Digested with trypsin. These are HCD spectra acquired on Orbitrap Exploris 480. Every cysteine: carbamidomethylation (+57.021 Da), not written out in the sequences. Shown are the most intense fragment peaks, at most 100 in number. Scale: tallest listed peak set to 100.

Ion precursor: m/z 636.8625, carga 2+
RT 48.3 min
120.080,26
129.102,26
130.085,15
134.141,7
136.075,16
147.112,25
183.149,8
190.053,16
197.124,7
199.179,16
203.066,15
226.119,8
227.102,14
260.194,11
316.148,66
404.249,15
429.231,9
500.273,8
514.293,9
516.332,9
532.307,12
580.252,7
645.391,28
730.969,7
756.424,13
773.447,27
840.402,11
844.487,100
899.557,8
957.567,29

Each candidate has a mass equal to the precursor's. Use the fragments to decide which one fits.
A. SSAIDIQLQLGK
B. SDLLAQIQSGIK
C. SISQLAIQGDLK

B

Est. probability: 0.99
Ions assigned:
m/z 844.49: y8
m/z 316.15: b3
m/z 957.57: y9
m/z 645.39: y6
m/z 773.45: y7
m/z 129.10: y1-18
m/z 147.11: y1
m/z 130.09: y1-17
m/z 203.07: b2
m/z 404.25: y4
m/z 756.42: y7-17
m/z 532.31: y5
m/z 260.19: y2
m/z 514.29: y5-18
m/z 429.23: b4
m/z 500.27: b5